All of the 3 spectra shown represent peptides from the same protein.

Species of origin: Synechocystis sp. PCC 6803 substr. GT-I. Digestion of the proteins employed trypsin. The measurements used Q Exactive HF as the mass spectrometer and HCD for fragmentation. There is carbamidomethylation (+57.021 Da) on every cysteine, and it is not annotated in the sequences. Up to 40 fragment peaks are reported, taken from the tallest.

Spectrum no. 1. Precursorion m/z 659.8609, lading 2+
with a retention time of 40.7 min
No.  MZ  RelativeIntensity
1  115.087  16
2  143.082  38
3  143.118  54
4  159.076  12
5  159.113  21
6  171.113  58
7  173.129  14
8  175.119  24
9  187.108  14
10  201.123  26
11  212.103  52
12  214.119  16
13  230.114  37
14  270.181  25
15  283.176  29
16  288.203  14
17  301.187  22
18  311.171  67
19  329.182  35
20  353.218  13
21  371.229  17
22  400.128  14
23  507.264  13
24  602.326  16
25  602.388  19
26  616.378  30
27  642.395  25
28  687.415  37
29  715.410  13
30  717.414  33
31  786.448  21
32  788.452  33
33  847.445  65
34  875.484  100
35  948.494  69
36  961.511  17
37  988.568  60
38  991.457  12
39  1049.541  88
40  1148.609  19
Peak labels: 175.119 [y1 +R], 288.203 [y2 +L], 616.378 [y5 +SQI], 687.415 [y6 +A], 847.445 [y7 +C], 948.494 [y8 +T], 1049.541 [y9 +T], 1148.609 [y10 +V], 171.113 [b2 +GI], 270.181 [b3 +V], 371.229 [b4 +T], 353.218 [b4-H2O], 143.118 [a2], 311.171 [SQI-H2O internal], 329.182 [SQI internal]
Suggested sequence: GIVTTCASQILR - 0.99

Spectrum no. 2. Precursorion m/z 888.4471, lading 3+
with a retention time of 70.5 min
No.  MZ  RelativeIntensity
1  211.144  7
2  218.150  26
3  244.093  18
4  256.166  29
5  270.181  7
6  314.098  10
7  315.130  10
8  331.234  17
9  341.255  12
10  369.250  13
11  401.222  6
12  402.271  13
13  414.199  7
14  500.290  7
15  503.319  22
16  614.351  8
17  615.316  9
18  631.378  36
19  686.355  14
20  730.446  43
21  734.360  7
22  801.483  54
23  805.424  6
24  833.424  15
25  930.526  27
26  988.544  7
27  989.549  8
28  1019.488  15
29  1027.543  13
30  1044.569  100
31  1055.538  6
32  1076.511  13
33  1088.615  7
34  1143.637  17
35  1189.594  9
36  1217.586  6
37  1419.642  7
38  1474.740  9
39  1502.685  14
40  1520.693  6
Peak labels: 218.150 [y2 +AK], 331.234 [y3 +I], 402.271 [y4 +A], 503.319 [y5 +T], 631.378 [y6 +Q], 730.446 [y7 +V], 801.483 [y8 +A], 930.526 [y9 +E], 1044.569 [y10 +N], 1143.637 [y11 +V], 1474.740 [y14 +DDT], 256.166 [b3 +VGV], 369.250 [b4 +I], 500.290 [b5 +M], 615.316 [b6 +D], 686.355 [b7 +A], 833.424 [b8 +F], 1019.488 [b10 +GE], 1076.511 [b11 +G], 1189.594 [b12 +L], 1419.642 [b14 +DD], 1520.693 [b15 +T], 614.351 [y6-NH3], 1027.543 [y10-NH3], 1502.685 [b15-H2O], 341.255 [a4], 805.424 [a8], 244.093 [NE internal], 270.181 [GVI internal], 315.130 [NEA internal], 401.222 [GVIM internal], 414.199 [VNEA internal]
Suggested sequence: VGVIMDAFGEGLDDTVNEAVQTAIAK - 0.99

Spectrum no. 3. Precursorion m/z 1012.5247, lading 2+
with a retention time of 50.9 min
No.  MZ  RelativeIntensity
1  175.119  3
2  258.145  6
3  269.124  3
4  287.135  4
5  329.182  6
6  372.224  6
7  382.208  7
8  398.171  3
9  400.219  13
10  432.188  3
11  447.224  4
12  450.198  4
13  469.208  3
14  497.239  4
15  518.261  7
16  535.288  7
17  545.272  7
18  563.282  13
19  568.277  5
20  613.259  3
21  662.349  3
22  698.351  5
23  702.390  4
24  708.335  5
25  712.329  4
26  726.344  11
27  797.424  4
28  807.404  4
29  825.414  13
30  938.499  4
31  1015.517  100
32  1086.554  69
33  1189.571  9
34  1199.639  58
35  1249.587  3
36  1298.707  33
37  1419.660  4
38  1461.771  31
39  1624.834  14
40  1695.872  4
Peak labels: 175.119 [y1 +R], 702.390 [y7], 1015.517 [y10 +PSE], 1086.554 [y11 +A], 1199.639 [y12 +I], 1298.707 [y13 +V], 1461.771 [y14 +Y], 1624.834 [y15 +Y], 1695.872 [y16 +A], 258.145 [b3 +SGI], 329.182 [b4 +A], 400.219 [b5 +A], 563.282 [b6 +Y], 726.344 [b7 +Y], 825.414 [b8 +V], 938.499 [b9 +I], 382.208 [b5-H2O], 545.272 [b6-H2O], 708.335 [b7-H2O], 807.404 [b8-H2O], 372.224 [a5], 535.288 [a6], 698.351 [a7], 797.424 [a8], 398.171 [AYY internal], 469.208 [AAYY internal], 497.239 [AYYV internal]
Suggested sequence: SGIAAYYVIAPSEASANLAR - 0.99

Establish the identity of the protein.
Glutamyl-tRNA(Gln) amidotransferase subunit A (gatA, P73558).

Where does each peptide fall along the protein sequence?
GIVTTCASQILR (82-93), VGVIMDAFGEGLDDTVNEAVQTAIAK (257-282), SGIAAYYVIAPSEASANLAR (300-319).

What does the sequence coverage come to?
12% of the sequence (58 out of 483 residues).